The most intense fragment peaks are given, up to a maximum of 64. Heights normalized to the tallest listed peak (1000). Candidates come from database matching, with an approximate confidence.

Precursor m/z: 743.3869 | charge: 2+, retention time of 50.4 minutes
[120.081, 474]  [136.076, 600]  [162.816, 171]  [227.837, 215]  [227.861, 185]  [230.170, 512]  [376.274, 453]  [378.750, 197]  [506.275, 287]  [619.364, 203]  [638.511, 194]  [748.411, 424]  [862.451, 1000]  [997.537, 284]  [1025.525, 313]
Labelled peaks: 506.275 [b2] | 619.364 [b3] | 748.411 [b4] | 862.451 [b5] | 1025.525 [b6] | 120.081 [imm F] | 136.076 [imm Y] | 230.170 [tag ion]
Proposed peptides:
1) [+229.1629]-EFLENYLLTD (98%)
Mods: a TMT 6/10/11-plex tag on the N-terminus
Theoretical neutral mass: 1484.7602 Da
Precursor error: -0.6 ppm
Matched intensity: 69%
Backbone bonds with an ion: 5 of 9
Protein: Maltose/maltodextrin-binding periplasmic protein (malE, P0AEX9)
Position in protein: 304-313
Neutral mass: 1484.759 Da

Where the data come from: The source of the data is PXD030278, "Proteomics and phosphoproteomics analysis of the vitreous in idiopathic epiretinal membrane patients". Source species: Homo sapiens. The protease here was trypsin. Spectra were recorded on Orbitrap Exploris 480 using HCD fragmentation.